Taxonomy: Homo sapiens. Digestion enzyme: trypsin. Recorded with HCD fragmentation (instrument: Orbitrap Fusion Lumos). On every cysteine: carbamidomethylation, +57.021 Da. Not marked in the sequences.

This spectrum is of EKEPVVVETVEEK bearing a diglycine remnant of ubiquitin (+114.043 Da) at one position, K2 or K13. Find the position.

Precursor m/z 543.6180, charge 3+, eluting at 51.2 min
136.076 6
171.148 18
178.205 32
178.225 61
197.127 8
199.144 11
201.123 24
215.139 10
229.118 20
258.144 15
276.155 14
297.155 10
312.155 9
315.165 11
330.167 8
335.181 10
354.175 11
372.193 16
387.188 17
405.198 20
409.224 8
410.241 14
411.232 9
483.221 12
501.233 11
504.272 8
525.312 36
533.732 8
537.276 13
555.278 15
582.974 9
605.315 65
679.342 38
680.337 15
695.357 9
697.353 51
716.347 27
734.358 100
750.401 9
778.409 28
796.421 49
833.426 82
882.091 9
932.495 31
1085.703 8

The site turns out to be K2: EK(gg)EPVVVETVEEK. Ion(s) y5 at 605.315, y6 at 734.358 and y7 at 833.426: match for K2, no match for K13.

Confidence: 99%
Peak annotations:
171.148 internal VV-CO
199.144 internal VV
201.123 internal TV
229.118 internal VE
258.144 y2-H2O
276.155 y2
312.155 internal VET-H2O
330.167 internal VET
354.175 b2-H2O
372.193 b2
387.188 y3-H2O
405.198 y3
483.221 b3-H2O
501.233 b3
504.272 y4
605.315 y5
679.342 b5-H2O
697.353 b5
716.347 y6-H2O
734.358 y6
750.401 y12 2+
778.409 b6-H2O
796.421 b6
833.426 y7
932.495 y8